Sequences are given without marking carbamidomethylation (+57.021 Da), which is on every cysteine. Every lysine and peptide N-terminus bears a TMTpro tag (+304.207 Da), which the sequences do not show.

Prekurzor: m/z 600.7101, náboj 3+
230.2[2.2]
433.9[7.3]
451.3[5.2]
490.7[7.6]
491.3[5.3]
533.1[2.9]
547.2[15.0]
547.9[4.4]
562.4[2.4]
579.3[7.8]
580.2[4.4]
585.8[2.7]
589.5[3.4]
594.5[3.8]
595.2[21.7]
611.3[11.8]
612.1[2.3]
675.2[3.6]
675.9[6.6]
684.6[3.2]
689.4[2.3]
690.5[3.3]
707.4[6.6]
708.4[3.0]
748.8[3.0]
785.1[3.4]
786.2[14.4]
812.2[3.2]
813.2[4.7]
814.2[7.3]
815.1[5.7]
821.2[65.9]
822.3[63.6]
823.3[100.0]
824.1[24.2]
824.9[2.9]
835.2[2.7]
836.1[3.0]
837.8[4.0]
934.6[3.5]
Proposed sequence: KENIQQK
Confidence: confident, 98%
Modifications: only the fixed ones
Formula: C61[13C]21H141N15[15N]6O22
Monoisotopic mass: 1799.1087 Da
Cleavages seen: 4 of 6
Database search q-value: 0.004
Source protein: Golgin subfamily B member 1 (GOLGB1, Q14789)
Organism: Homo sapiens
Residues whose order the peaks leave open: K1-E2, N3-I4
Marked peaks:
451.3  y1
547.2  b4(2+)
562.4  y2-NH3
579.3  y2
611.3  b5(2+)
689.4  y3-H2O
707.4  y3
708.4  y3 isotope
934.6  y5

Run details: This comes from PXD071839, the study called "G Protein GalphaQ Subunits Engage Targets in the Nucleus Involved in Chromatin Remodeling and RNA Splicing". Taxonomy: Homo sapiens. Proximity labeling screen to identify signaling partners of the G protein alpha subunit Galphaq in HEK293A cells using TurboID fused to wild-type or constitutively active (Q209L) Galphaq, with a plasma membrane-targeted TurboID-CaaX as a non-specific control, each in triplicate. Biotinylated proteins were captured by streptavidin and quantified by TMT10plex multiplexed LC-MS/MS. Sample details: strain: HEK293A; material: cells; extract: streptavidin pulldown of biotinylated proteins; multiplexed conditions: Galphaq(Q209L)-TurboID, Galphaq(wild type)-TurboID, TurboID-CaaX control. Proteolysis was carried out with trypsin. Run on Orbitrap Fusion, fragmented with CID. Fragment m/z values are accurate only to about 0.5.